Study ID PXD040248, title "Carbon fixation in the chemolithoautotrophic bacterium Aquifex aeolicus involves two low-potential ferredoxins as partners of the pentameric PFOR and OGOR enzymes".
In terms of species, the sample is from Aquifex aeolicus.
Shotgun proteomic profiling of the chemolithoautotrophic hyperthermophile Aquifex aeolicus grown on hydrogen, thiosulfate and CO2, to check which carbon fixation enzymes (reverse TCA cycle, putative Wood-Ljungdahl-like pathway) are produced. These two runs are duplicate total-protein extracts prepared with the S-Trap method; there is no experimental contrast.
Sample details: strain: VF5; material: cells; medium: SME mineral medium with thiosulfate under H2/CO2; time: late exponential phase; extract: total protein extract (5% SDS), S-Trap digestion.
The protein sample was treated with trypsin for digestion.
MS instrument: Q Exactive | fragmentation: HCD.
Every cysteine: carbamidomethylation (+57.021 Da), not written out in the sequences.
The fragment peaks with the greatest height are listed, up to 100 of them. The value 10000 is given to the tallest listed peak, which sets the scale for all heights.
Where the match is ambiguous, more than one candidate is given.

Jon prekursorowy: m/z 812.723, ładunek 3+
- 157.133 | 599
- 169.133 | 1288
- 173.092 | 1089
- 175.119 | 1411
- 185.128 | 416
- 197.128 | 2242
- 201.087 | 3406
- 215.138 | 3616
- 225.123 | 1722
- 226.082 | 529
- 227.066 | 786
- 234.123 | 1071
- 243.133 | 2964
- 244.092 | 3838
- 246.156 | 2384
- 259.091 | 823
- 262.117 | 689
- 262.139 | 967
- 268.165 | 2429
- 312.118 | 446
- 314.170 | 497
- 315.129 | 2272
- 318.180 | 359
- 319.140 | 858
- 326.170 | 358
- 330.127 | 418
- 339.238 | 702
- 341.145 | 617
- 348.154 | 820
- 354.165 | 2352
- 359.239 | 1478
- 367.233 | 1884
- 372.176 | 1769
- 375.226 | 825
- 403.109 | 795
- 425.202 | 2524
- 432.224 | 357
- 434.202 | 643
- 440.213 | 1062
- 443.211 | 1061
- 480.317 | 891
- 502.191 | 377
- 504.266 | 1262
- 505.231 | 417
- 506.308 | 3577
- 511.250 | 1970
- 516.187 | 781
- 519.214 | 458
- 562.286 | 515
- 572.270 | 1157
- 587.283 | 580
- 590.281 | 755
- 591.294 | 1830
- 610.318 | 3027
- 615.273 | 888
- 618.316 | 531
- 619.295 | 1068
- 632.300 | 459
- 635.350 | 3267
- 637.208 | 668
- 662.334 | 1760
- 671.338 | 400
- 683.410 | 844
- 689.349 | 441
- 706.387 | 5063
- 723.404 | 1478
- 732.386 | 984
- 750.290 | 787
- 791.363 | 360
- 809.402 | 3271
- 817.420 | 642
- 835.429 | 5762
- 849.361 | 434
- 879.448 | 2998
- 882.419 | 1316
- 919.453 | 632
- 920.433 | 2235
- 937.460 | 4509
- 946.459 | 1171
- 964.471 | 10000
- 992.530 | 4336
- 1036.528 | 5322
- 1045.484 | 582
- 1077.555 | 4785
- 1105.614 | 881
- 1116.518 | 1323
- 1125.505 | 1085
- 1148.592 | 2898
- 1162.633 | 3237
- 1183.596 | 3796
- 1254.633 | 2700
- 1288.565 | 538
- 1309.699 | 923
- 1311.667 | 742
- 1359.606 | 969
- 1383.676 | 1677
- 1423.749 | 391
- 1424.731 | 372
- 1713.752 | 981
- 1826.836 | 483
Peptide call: DQPVAVIGDDDYAIEEAEFIAR
Estimated probability: 0.99
PTMs: none | Chemical formula: C107H162N26O39 | Monoisotopic mass: 2435.1492 Da | Explained intensity: 42% | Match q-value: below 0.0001 | Taxon: Aquifex aeolicus | Order not fixed by the main ion series: D1-Q2, G8-D11
What each peak is:
m/z 964.471: y8
m/z 835.429: y7
m/z 706.387: y6
m/z 1077.555: y9
m/z 244.092: b2
m/z 506.308: y4
m/z 635.350: y5
m/z 610.318: b6
m/z 1148.592: y10
m/z 268.165: int PVA
m/z 246.156: y2
m/z 511.250: b5
m/z 367.233: int PVAV
m/z 359.239: y3
m/z 723.404: b7
m/z 175.119: y1
m/z 946.459: y8-H2O
m/z 1125.505: b11
m/z 440.213: b4
m/z 1713.752: y15
m/z 1359.606: b13
m/z 480.317: int PVAVI
m/z 348.154: int AEF
m/z 403.109: int GDDD
m/z 227.066: b2-NH3
m/z 817.420: y7-H2O
m/z 341.145: b3
m/z 1288.565: b12
m/z 226.082: b2-H2O
m/z 314.170: int AIE
m/z 1826.836: y16
m/z 312.118: int EEA-H2O
m/z 330.127: int EEA
m/z 318.180: y5(2+)
Probably mixed in: ELEAFVQFASELDK (2+), giving b2 243.133, y2 262.139, b3 372.176, b4 443.211, y4 504.266, b5 590.281, y5 591.294, y6 662.334, b6 689.349, y7 809.402, y8 937.460, y9 1036.528, y10 1183.596, y11 1254.633, y12 1383.676